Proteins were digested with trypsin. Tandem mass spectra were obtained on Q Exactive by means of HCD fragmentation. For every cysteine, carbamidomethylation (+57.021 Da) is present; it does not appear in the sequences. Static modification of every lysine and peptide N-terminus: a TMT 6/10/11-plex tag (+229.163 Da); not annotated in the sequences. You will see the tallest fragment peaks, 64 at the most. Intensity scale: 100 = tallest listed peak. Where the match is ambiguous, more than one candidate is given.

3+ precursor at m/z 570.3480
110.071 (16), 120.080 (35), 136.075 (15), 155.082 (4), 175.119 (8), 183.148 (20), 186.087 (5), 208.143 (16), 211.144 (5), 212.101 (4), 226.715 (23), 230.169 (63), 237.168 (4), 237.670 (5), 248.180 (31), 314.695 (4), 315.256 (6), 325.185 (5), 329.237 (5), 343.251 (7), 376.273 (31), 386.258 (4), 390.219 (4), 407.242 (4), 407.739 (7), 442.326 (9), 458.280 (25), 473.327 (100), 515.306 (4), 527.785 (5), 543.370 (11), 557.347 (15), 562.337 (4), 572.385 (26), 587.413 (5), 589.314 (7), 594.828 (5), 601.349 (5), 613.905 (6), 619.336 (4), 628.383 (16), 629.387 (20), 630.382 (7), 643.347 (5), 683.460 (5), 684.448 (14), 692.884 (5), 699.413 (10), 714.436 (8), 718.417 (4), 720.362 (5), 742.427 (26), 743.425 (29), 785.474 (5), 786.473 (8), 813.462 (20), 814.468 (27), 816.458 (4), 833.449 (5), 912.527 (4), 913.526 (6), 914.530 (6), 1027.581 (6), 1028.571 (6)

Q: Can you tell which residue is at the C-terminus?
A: Lysine, K.

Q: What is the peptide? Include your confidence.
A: LDVANAVNPLPK (almost certain, 99%)

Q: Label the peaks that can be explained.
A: 230.169 intact tag, 237.168 y2++, 315.256 a1+, 325.185 int. NPL, 343.251 b1+, 376.273 y1+, 458.280 b2+, 473.327 y2+, 557.347 b3+, 628.383 b4+, 683.460 y4+, 714.436 a5+, 742.427 b5+, 785.474 a6+, 813.462 b6+, 912.527 b7+

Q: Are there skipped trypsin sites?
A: Missed sites: 0.

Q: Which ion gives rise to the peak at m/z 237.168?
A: For m/z 237.168, the assignment is y2++: the last 2 residues (PK), charge 2+.

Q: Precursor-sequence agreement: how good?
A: m/z calculated: 570.3502. Resulting error: -3.9 ppm.

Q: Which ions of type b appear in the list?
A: b1, b2, b3, b4, b5, b6 and b7.